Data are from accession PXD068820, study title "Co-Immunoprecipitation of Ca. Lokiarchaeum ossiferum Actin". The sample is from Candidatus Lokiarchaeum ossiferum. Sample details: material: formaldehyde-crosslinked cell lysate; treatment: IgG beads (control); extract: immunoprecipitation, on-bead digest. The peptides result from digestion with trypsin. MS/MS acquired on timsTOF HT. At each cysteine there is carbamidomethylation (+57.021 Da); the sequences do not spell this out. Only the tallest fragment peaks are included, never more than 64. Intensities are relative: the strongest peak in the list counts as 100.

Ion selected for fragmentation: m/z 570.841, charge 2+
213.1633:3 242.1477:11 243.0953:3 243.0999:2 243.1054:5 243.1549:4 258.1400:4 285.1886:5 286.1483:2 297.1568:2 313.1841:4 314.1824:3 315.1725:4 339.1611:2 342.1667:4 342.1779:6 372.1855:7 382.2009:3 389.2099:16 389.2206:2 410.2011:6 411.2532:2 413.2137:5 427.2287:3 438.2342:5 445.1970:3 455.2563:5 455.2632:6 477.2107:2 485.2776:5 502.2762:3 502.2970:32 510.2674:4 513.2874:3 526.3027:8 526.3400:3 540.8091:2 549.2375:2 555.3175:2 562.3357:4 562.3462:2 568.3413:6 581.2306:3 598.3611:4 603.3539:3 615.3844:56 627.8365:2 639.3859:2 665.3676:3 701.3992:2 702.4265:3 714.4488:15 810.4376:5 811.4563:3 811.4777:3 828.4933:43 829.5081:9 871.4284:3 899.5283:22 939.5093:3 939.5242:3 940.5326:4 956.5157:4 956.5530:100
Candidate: AIGANVIINQK (99%)
Modified residues: none
Molecular formula: C50H89N15O15
Calculated monoisotopic mass: 1139.6663 Da
Explained intensity: 71%
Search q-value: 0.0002
Protein match: Thermosome subunit alpha (NEF87_004053, A0ABY6HW68)
Location: 282-292
Peak identities:
213.1633 3 ?
242.1477 11 b3+
243.0953 3 ?
243.0999 2 ?
243.1054 5 ?
243.1549 4 ?
258.1400 4 y2-NH3+
285.1886 5 a4+
286.1483 2 ?
297.1568 2 ?
313.1841 4 b4+
314.1824 3 ?
315.1725 4 ?
339.1611 2 ?
342.1667 4 ?
342.1779 6 int GANV
372.1855 7 y3-NH3+
382.2009 3 ?
389.2099 16 y3+
389.2206 2 ?
410.2011 6 b5-NH3+
411.2532 2 ?
413.2137 5 ?
427.2287 3 b5+
438.2342 5 ?
445.1970 3 ?
455.2563 5 ?
455.2632 6 ?
477.2107 2 ?
485.2776 5 y4-NH3+
502.2762 3 ?
502.2970 32 y4+
510.2674 4 ?
513.2874 3 ?
526.3027 8 b6+
526.3400 3 ?
540.8091 2 ?
549.2375 2 ?
555.3175 2 ?
562.3357 4 prec-NH3++
562.3462 2 ?
568.3413 6 ?
581.2306 3 ?
598.3611 4 y5-NH3+
603.3539 3 ?
615.3844 56 y5+
627.8365 2 ?
639.3859 2 b7+
665.3676 3 ?
701.3992 2 ?
702.4265 3 ?
714.4488 15 y6+
810.4376 5 ?
811.4563 3 ?
811.4777 3 y7-NH3+
828.4933 43 y7+
829.5081 9 ?
871.4284 3 ?
899.5283 22 y8+
939.5093 3 ?
939.5242 3 y9-NH3+
940.5326 4 ?
956.5157 4 ?
956.5530 100 y9+